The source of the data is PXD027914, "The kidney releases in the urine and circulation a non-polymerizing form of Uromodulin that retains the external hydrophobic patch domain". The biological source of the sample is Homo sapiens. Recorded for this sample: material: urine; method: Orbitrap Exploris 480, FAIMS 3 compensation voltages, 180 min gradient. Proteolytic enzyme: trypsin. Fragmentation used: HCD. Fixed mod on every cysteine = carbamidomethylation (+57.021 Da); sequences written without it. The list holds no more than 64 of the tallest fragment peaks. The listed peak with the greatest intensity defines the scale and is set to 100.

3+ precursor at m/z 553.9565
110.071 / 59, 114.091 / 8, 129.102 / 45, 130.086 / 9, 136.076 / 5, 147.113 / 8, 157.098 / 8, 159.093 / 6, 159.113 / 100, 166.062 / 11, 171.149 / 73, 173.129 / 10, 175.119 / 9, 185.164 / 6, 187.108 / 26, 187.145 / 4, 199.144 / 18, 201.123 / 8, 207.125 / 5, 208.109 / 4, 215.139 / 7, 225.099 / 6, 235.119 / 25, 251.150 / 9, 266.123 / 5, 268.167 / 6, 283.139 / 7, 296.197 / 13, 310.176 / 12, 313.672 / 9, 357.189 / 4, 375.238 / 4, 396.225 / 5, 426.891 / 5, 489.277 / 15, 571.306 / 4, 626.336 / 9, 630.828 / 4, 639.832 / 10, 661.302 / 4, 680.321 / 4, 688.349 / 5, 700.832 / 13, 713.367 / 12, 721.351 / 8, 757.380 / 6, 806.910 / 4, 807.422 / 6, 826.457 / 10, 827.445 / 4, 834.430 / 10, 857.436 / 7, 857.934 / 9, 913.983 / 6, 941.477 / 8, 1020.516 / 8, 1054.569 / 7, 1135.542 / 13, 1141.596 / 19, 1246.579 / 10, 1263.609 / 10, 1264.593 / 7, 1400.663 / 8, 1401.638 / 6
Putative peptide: GVQPHSLDLSHNSLR
Confidence: 0.99
PTMs: none
Molecular formula: C70H114N24O23
Species: Homo sapiens
Neutral mass: 1658.848 Da
Termini: one end was not made by the enzyme
Order not fixed by the main ion series: G1-V2, S13-L14
Marked peaks: 110.071 -> Imm-H, 129.102 -> a(2), 1141.596 -> y(10), 489.277 -> y(4), 713.367 -> y(6), 826.457 -> y(7), 639.832 -> y(11)^2, 313.672 -> y(5)^2, 626.336 -> y(5), 175.119 -> y(1), 941.477 -> y(8), 157.098 -> b(2), 1054.569 -> y(9), 688.349 -> y(12)^2, 375.238 -> y(3), 630.828 -> y(11)-H2O^2, 571.306 -> y(10)^2, 357.189 -> y(6)^2